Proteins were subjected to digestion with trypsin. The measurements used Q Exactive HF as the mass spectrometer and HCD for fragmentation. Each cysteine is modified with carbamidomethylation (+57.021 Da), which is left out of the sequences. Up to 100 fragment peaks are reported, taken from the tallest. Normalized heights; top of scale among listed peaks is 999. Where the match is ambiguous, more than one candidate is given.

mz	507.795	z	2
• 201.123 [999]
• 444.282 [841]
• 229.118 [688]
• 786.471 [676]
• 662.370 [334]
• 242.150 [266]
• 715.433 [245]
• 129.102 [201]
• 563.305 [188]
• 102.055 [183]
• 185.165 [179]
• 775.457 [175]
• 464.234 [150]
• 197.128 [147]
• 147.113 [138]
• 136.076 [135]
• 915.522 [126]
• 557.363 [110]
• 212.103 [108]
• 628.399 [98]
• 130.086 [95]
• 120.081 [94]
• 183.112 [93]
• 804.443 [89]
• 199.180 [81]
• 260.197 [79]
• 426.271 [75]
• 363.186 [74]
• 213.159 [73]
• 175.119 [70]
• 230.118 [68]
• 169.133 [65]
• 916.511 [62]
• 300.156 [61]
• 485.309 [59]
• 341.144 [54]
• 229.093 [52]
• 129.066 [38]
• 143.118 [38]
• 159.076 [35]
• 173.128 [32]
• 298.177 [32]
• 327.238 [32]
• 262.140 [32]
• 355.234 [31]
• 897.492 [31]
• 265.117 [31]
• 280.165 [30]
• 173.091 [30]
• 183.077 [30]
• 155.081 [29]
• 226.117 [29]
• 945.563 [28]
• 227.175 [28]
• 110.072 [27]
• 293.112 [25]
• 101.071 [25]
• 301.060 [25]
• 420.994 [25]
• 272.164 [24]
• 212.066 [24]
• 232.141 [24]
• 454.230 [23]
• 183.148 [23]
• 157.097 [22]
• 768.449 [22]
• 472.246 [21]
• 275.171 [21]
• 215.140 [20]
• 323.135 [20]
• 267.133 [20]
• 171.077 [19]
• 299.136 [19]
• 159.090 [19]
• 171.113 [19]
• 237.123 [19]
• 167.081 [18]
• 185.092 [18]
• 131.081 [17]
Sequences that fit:
1. VEATGLPSLK	high
Modified residues: none
Elemental formula: C45H79N11O15
Calculated monoisotopic mass: 1013.5757 Da
Intensity explained: 58%
Bond coverage: 7 of 9
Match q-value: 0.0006
Measured neutral mass: 1013.575 Da
Residues the ladder does not order: T4-G5, P7-S8
Peak annotations: y1 +K = 147.113 | y2 +L = 260.197 | y4 +PS = 444.282 | y5 +L = 557.363 | y7 +TG = 715.433 | y8 +A = 786.471 | y9 +E = 915.522 | b2 +VE = 229.118 | b3 +A = 300.156 | y1-H2O = 129.102 | y1-NH3 = 130.086 | y4-H2O = 426.271 | a2 = 201.123 | internal TG-CO = 131.081 | internal GL-CO = 143.118 | internal AT-H2O = 155.081 | internal PS-CO = 157.097 | internal TG = 159.076 | internal PS-H2O = 167.081 | internal GL = 171.113 | internal AT = 173.091 | internal PS = 185.092 | internal LPS-H2O = 280.165 | internal LPS = 298.177 | imm E = 102.055